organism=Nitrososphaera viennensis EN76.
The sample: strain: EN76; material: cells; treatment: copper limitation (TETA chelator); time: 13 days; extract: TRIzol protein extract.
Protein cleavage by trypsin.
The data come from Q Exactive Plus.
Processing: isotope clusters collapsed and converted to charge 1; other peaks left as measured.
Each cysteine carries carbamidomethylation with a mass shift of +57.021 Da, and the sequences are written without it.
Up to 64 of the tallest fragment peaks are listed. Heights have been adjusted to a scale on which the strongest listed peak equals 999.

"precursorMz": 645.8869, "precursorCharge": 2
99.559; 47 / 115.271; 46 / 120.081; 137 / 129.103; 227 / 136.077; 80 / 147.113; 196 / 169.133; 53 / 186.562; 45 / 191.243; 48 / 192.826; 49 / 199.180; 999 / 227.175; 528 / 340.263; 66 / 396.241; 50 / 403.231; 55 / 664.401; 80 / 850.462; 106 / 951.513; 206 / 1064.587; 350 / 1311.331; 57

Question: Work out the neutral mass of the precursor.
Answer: The value is 1289.759 Da, the product of (m/z − 1.00728) and 2.

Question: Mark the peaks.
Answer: 120.081 is immonium F; 129.103 is y1-H2O; 147.113 is y1; 199.180 is a2; 227.175 is b2; 340.263 is b3; 664.401 is y5; 850.462 is y7; 951.513 is y8; 1064.587 is y9

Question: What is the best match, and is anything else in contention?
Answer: IILTADKELFK, probability 0.99

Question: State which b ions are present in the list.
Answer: b2 and b3.

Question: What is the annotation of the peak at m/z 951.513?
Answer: The peak at m/z 951.513 is the ion y8, which here means the last 8 residues (TADKELFK), charge 1+.

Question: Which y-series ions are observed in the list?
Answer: y1, y5, y7, y8 and y9.

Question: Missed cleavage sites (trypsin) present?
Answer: No cut occurred after K7, so the count is 1.